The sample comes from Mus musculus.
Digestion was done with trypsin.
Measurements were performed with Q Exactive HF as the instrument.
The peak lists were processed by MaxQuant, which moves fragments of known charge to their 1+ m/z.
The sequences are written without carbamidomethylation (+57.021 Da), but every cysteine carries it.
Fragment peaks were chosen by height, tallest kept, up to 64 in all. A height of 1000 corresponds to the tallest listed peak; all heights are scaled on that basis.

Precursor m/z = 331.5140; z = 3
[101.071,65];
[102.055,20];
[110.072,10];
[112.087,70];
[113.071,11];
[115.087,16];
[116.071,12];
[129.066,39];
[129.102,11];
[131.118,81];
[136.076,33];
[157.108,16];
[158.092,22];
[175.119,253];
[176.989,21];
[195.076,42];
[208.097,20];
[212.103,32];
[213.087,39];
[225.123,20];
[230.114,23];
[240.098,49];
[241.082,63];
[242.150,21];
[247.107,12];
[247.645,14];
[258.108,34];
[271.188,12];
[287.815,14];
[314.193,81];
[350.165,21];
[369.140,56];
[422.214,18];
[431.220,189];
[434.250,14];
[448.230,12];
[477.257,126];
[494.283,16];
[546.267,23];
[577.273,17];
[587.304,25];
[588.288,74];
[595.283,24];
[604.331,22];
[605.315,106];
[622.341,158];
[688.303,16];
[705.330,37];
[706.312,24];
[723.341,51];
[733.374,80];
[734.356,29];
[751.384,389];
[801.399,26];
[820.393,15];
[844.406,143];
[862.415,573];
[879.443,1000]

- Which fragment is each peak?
  175.119: y1 +R | 494.283: y3 +YR | 247.645: y3^2 | 622.341: y4 +Q | 751.384: y5 +E | 879.443: y6 +Q | 242.150: b2 +IQ | 157.108: y1-H2O | 158.092: y1-NH3 | 314.193: y2-NH3 | 477.257: y3-NH3 | 604.331: y4-H2O | 605.315: y4-NH3 | 733.374: y5-H2O | 734.356: y5-NH3 | 862.415: y6-NH3 | 431.220: y6-H2O^2 | 225.123: b2-NH3 | 230.114: int QE-CO | 240.098: int QE-H2O | 258.108: int QE | 448.230: int QYR | 577.273: int EQYR | 101.071: immonium Q | 102.055: immonium E | 112.087: immonium R-NH3 | 136.076: immonium Y

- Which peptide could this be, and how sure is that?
  IQEQYRR, 99%

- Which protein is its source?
  Ferrochelatase, mitochondrial (Fech, P22315), residues 118 to 124.